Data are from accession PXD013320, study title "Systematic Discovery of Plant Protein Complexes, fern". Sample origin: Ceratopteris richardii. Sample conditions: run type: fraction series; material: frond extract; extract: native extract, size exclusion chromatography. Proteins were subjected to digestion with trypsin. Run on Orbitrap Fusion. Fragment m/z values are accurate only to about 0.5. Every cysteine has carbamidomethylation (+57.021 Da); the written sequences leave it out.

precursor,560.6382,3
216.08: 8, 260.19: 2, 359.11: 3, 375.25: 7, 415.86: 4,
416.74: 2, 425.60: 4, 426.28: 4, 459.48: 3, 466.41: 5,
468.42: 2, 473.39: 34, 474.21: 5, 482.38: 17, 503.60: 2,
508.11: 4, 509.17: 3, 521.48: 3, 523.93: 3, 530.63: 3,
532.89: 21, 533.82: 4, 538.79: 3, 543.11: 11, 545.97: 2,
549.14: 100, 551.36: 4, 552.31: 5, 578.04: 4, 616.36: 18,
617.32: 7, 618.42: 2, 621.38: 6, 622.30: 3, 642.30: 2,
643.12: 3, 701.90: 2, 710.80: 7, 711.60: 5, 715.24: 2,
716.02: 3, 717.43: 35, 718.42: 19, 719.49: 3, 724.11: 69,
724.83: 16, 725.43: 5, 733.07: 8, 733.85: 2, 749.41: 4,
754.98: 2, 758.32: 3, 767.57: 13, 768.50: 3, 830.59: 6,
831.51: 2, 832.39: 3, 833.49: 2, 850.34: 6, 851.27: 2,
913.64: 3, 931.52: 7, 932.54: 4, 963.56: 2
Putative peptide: SQYEIQTLTGWLLK [favoured]; or SQYELQTLTGWLLK [outside chance]
Observed mass: 1678.893 Da
Assignments, assuming the first: b2 = 216.08; y2 = 260.19; y7^2 = 415.86; y8^2 = 466.41; b8-H2O^2 = 473.39; b8^2 = 482.38; b4 = 508.11; b9^2 = 532.89; y5 = 616.36; y5+i = 617.32; b5 = 621.38; b5+i = 622.30; b12^2 = 710.80; y6 = 717.43; y6+i = 718.42; y12-H2O^2 = 724.11; y12^2 = 733.07; b6 = 749.41; b13^2 = 767.57; y7 = 830.59; y7+i = 831.51; b7-H2O = 832.39; b7-H2O+i = 833.49; b7 = 850.34; b7+i = 851.27; y8 = 931.52; y8+i = 932.54; b8 = 963.56